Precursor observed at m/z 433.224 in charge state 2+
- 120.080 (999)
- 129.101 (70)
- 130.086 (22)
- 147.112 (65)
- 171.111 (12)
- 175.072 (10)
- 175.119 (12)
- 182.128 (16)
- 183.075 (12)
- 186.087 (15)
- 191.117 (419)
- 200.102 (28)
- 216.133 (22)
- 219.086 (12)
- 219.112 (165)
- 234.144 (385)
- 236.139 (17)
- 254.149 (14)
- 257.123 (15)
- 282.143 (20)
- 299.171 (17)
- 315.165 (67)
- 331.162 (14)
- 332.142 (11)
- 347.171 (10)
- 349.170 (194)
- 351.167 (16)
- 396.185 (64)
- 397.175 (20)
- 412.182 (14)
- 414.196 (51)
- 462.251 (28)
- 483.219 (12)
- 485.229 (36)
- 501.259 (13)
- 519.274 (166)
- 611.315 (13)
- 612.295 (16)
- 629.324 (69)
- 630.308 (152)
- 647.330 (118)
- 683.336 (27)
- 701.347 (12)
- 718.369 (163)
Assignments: {"147.112": "y1 +K", "234.144": "y2 +S", "349.170": "y3 +D", "462.251": "y4 +L", "519.274": "y5 +G", "647.330": "y6 +Q", "718.369": "y7 +A", "219.112": "b2 +FA", "347.171": "b3 +Q", "129.101": "y1-H2O", "130.086": "y1-NH3", "216.133": "y2-H2O", "331.162": "y3-H2O", "332.142": "y3-NH3", "501.259": "y5-H2O", "629.324": "y6-H2O", "630.308": "y6-NH3", "315.165": "y6-H2O(2+)", "701.347": "y7-NH3", "191.117": "a2", "171.111": "GL internal", "186.087": "QG internal", "200.102": "AQ internal", "257.123": "AQG internal", "299.171": "QGL internal", "414.196": "QGLD internal", "120.080": "imm. F"}
Match: FAQGLDSK
Probability: 99%
Lower-ranked matches: nothing close
Molecular formula: C38H60N10O13
Bond coverage: 7 of 7
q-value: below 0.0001
From protein: Guanyl-specific ribonuclease pgl-3 (pgl-3, G5EBV6)
Species: Caenorhabditis elegans
Observed mass: 864.433 Da
Order taken from the database: none

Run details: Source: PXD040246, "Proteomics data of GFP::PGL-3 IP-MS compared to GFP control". The sample was sourced from Caenorhabditis elegans. Conditions of this sample: material: embryos; treatment: heat stress (26 °C); extract: GFP-Trap immunoprecipitation. Digestion: trypsin. Instrument: Orbitrap Exploris 480 (fragmentation by HCD).